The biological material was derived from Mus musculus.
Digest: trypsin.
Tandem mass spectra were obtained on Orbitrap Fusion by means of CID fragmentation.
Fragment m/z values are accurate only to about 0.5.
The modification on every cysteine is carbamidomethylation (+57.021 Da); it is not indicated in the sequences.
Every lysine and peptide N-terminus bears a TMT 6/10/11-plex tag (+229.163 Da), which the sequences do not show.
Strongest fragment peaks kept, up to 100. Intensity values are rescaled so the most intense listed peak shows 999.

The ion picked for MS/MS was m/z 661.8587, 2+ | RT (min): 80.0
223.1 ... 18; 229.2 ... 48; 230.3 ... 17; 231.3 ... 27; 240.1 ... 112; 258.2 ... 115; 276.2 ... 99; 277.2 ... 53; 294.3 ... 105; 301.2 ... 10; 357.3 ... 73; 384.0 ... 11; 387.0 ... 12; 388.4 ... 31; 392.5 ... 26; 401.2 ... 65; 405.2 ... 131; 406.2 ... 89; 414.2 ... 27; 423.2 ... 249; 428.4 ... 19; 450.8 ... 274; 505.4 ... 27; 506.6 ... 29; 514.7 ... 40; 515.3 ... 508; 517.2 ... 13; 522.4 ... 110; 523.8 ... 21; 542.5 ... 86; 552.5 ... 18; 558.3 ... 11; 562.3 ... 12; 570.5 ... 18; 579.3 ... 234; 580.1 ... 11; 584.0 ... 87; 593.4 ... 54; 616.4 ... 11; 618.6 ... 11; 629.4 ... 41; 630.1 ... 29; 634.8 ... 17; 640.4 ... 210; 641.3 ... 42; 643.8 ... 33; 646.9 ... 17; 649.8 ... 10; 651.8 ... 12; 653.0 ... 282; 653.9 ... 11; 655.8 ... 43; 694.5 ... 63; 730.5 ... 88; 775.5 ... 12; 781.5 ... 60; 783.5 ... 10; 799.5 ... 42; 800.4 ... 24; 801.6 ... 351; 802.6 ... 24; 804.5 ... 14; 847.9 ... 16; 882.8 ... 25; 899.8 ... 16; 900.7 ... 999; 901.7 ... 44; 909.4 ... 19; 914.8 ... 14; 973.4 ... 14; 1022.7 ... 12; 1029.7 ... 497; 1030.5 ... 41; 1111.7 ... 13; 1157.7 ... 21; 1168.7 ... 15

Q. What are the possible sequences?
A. ALQSTAVEQF (99%)

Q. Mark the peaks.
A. 900.7 -> b7; 1029.7 -> b8; 801.6 -> b6; 653.0 -> prec-H2O++; 423.2 -> y3; 405.2 -> y3-H2O; 522.4 -> y4; 294.3 -> y2; 276.2 -> y2-H2O; 730.5 -> b5; 542.5 -> b3; 694.5 -> y6; 781.5 -> y7; 593.4 -> y5; 901.7 -> b7 13C; 1030.5 -> b8 13C; 629.4 -> b4; 505.4 -> y4-NH3; 882.8 -> b7-H2O; 802.6 -> b6 13C; 1157.7 -> b9

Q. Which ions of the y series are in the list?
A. y2, y3, y4, y5, y6 and y7.

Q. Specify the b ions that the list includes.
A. b3, b4, b5, b6, b7, b8 and b9.